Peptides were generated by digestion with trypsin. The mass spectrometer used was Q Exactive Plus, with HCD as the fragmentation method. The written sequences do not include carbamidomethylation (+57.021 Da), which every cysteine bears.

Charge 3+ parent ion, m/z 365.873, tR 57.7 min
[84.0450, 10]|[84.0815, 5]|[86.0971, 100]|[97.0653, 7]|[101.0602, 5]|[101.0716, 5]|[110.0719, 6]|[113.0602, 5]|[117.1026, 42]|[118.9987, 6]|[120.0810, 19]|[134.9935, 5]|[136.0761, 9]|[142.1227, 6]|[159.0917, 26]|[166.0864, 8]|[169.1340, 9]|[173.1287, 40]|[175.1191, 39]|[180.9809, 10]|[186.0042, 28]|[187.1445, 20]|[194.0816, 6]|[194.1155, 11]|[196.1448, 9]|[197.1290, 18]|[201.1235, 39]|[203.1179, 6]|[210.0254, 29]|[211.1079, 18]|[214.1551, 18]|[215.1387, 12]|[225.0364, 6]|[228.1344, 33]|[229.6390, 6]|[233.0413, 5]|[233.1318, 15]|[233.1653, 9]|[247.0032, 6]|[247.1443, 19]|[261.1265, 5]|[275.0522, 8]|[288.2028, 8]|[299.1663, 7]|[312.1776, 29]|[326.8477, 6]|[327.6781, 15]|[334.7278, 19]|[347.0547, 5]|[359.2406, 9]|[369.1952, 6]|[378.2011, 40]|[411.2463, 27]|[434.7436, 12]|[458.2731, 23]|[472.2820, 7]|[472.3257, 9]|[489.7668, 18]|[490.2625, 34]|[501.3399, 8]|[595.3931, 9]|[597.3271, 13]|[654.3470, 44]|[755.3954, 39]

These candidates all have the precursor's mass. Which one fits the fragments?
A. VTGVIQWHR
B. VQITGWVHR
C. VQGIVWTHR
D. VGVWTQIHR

Candidate B: VQITGWVHR.

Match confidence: 0.99
Annotation:
- y1+, 175.1191
- y2+, 312.1776
- y3+, 411.2463
- y4+, 597.3271
- y4++, 299.1663
- y5+, 654.3470
- y5++, 327.6781
- y6+, 755.3954
- y6++, 378.2011
- y7++, 434.7436
- b2+, 228.1344
- y6-H2O++, 369.1952
- y8-H2O++, 489.7668
- y8-NH3++, 490.2625
- b2-NH3+, 211.1079
- internal IT-CO, 187.1445
- internal IT-H2O, 197.1290
- internal IT, 215.1387
- imm. Q-NH3, 84.0450
- imm. L/I, 86.0971
- imm. Q, 101.0716
- imm. H, 110.0719
- imm. W, 159.0917